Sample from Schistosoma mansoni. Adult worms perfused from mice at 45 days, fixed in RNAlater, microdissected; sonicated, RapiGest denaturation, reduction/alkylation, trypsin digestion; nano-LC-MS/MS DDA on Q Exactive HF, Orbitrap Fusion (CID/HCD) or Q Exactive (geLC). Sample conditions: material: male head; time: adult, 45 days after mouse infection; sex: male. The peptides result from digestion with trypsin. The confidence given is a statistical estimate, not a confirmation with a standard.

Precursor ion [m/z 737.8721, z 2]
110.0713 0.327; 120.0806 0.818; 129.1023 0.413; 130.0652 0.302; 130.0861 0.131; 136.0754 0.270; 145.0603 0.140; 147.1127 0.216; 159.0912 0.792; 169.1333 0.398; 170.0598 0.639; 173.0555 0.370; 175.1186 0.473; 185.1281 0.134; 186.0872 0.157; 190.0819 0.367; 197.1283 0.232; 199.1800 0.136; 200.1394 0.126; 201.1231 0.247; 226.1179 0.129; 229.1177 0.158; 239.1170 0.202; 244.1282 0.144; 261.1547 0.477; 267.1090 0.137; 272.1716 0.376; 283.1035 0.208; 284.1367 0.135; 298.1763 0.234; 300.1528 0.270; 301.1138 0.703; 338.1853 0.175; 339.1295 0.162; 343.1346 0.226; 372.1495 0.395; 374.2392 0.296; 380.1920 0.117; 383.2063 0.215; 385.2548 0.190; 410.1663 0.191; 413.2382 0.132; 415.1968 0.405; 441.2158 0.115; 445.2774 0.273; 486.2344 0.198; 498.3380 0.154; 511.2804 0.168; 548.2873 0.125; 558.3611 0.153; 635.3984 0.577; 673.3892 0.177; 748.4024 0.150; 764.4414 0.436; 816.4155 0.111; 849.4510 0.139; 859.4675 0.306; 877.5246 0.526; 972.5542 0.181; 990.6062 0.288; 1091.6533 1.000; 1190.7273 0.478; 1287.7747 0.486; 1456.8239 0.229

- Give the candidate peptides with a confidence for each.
  DGQAMLWDLALNK, 99%

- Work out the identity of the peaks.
  129.1023 = y1-H2O | 130.0861 = y1-NH3 | 145.0603 = a2 | 147.1127 = y1 | 159.0912 = imm W | 173.0555 = b2 | 244.1282 = y2-NH3 | 261.1547 = y2 | 283.1035 = b3-H2O | 300.1528 = DLA internal | 301.1138 = b3 | 372.1495 = b4 | 374.2392 = y3 | 413.2382 = DLAL internal | 415.1968 = LWD internal | 445.2774 = y4 | 486.2344 = WDLA internal | 558.3611 = y5 | 673.3892 = y6 | 859.4675 = y7 | 972.5542 = y8
Likely also present: WPVTLLEHILPR/2 at m/z 737.43, with 175.1186 = y1 | 272.1716 = y2 | 284.1367 = b2 | 383.2063 = b3 | 385.2548 = y3 | 498.3380 = y4 | 635.3984 = y5 | 764.4414 = y6 | 877.5246 = y7 | 990.6062 = y8 | 1091.6533 = y9 | 1190.7273 = y10 | 1287.7747 = y11